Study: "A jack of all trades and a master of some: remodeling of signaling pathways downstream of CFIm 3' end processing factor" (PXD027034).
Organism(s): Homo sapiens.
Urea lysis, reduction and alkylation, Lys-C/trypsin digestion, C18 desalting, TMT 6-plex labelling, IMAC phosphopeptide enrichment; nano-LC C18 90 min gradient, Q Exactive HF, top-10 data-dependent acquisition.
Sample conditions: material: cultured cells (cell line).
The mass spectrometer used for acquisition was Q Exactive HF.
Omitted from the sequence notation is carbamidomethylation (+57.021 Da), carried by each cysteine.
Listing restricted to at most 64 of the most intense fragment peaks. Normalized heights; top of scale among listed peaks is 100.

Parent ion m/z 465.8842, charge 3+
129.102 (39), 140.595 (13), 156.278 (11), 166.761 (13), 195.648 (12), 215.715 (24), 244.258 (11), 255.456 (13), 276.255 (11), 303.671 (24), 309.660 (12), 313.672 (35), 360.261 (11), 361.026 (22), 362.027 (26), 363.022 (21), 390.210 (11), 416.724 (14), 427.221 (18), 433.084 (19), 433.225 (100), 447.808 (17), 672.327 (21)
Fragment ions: none
Possible peptides: no reliable match